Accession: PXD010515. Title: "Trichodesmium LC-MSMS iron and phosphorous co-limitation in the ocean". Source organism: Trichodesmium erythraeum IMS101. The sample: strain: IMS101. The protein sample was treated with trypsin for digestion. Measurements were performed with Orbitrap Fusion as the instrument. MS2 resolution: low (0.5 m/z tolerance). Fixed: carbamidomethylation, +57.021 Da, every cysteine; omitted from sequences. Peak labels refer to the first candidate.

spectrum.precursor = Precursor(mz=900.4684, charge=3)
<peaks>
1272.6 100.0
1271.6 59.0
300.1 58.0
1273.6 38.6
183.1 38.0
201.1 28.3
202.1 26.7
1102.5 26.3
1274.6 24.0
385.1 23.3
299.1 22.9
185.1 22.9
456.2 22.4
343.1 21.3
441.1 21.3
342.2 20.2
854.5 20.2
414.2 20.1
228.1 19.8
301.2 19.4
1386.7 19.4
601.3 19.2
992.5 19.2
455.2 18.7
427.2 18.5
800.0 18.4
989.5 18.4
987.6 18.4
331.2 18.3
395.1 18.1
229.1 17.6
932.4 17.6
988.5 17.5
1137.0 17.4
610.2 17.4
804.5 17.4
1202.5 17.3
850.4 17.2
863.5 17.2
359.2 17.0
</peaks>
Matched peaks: 331.2 is y3+, 850.4 is y8+, 987.6 is y9+, 1102.5 is y10+, 601.3 is y11++, 299.1 is b3+, 185.1 is b2-NH3+, 395.1 is b4-NH3+
Best hit: SNPLSTQDDVAASLVVDHGISVYAIK (fairly high, 90%)
Modified residues: none | Elemental formula: C118H191N31O41 | Theoretical neutral mass: 2698.3814 Da | Share of listed intensity explained: 16% | Bond coverage: 6 of 25 | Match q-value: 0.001 | Source protein: Adenosylhomocysteinase (ahcY, Q111K6) | Location: 82-107 | Organism: Trichodesmium erythraeum